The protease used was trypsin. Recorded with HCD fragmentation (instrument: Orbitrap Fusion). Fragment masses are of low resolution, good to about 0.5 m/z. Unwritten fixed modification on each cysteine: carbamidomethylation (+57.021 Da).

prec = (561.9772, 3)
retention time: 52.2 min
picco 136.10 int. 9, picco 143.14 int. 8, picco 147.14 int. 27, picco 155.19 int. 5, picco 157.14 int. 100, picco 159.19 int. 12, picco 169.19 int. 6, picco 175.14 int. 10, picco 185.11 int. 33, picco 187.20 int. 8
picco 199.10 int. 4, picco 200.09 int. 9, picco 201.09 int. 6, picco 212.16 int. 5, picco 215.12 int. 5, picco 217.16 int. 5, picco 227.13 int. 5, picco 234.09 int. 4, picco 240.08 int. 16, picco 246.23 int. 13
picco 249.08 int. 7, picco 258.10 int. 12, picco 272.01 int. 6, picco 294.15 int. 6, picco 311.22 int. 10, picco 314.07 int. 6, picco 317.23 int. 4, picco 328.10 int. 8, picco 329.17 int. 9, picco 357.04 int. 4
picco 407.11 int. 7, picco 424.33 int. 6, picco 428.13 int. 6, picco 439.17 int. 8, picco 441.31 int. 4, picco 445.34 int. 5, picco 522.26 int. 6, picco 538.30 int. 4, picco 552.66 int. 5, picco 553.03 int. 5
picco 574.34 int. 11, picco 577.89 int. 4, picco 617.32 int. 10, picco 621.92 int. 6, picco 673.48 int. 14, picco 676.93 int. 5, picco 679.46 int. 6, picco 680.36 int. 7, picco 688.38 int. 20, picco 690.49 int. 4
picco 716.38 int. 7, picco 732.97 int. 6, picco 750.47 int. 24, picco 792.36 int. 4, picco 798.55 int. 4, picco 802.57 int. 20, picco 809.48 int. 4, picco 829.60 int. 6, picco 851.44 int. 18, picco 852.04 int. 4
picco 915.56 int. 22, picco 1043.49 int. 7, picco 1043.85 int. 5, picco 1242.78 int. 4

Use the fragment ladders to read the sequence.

The precursor ion at m/z 561.9772 carries charge 3+, so its neutral mass is 1682.910 Da.

Reading the y ions from the C-terminus, with water plus a proton (19.018) as the start:
y1 147.14: +128.12 = K/Q
y2 246.23: +99.09 = V
y3 317.23: +71.00 = A
y4 445.34: +128.11 = K/Q
y5 574.34: +129.00 = E
y6 673.48: +99.14 = V
y7 802.57: +129.09 = E
y8 915.56: +112.99 = L/I
y 1242.78: +327.22 = residues not identified by this step
MH+ exceeds the last y ion by 441.14, corresponding to residues not identified by this step

b series, N-terminal end first, starting from the mass of a proton (1.007):
b2 185.11: +184.10 = tentatively A + L/I, or P + S, order unknown
b3 314.07: +128.96 = E

Given the precursor mass, the b ion at 314.07 and the y ion at 1242.78 break bonds that are 128.07 apart: K/Q

Partial sequence: (184.10 Da)E(K/Q)(327.22 Da)LEVE(K/Q)AV(K/Q). L is written for L/I.

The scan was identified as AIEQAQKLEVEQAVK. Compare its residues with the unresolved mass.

Gap 184.10 -> AI (184.121)
Gap 327.22 -> AQK (327.191)
Peptide mass: 1682.920 Da (calculated).

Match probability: 0.99
Peak labels:
mz,ion
147.14,y(1)
157.14,a(2)
159.19,y(3)^2+
185.11,b(2)
246.23,y(2)
314.07,b(3)
317.23,y(3)
424.33,b(4)-H2O
445.34,y(4)
522.26,y(9)^2+
574.34,y(5)
621.92,y(11)^2+
673.48,y(6)
676.93,y(12)-H2O^2+
750.47,y(13)^2+
802.57,y(7)
915.56,y(8)
1242.78,y(11)